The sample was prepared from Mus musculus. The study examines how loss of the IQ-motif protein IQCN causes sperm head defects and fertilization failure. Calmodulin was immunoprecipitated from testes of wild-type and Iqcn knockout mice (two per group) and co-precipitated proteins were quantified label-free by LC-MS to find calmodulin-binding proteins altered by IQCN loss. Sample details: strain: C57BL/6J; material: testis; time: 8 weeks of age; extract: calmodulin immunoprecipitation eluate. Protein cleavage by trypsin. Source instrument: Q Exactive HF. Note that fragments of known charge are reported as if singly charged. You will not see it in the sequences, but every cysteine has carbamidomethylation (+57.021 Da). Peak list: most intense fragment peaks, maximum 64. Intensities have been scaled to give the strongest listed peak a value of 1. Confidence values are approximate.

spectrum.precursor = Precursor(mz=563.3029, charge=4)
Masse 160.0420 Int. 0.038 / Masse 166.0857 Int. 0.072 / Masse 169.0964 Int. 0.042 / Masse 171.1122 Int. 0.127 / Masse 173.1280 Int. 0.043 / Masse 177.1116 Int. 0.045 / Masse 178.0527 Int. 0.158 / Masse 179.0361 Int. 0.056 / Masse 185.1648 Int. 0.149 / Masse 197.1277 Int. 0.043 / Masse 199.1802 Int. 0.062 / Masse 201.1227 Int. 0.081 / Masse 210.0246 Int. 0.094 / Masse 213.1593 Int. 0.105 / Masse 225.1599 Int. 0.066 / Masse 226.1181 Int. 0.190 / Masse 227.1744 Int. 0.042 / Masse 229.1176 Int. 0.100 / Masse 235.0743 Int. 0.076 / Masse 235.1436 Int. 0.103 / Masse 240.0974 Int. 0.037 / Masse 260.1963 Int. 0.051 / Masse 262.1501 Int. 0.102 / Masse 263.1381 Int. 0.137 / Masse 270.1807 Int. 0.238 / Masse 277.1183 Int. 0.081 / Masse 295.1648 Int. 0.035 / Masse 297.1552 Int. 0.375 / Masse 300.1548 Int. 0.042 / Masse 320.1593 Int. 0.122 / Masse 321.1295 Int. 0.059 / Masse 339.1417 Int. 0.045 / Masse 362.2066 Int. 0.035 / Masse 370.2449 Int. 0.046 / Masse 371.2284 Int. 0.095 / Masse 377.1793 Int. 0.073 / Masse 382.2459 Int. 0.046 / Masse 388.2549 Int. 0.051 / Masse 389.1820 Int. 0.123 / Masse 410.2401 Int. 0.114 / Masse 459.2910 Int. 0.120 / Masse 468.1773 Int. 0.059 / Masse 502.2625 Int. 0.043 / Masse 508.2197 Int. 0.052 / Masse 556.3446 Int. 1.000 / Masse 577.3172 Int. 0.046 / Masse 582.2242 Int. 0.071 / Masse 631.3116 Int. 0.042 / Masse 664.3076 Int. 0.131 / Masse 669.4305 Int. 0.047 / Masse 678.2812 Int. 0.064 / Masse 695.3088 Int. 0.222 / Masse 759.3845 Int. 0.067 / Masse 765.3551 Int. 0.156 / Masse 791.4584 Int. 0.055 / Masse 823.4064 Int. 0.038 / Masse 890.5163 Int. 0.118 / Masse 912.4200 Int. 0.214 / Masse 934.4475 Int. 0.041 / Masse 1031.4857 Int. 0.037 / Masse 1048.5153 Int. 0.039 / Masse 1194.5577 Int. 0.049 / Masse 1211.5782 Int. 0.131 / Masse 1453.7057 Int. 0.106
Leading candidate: SNHENLKPQYLEQLPAQLK 0.99
PTMs: none
Molecular formula: C100H160N28O31
Precursor mass error: +0.9 ppm
Intensity explained: 45%
Cleavages seen: 12 of 18
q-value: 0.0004
From protein: Glutathione S-transferase Mu 5 (Gstm5, P48774)
Protein positions: 121-139
Protein's organism: Mus musculus
Peptide ends: one end was not made by the enzyme
Order taken from the database: S1-H3, E4-N5, P8-Q9, L11-E12, L18-K19
Fragment ions:
y2	260.1963
y3	388.2549
y4	459.2910
y5	556.3446
y6	669.4305
b3	339.1417
b5	582.2242
b6	695.3088
b7	823.4064
b9	1048.5153
b10	1211.5782
b12	1453.7057
y3-18	370.2449
y3-17	371.2284
b3-18	321.1295
b6-17	678.2812
b9-17	1031.4857
b10-17	1194.5577
internal-PAQ	297.1552
internal-PQY	389.1820
internal-QLPA	410.2401
internal-PQYL	502.2625
internal-PQYLE	631.3116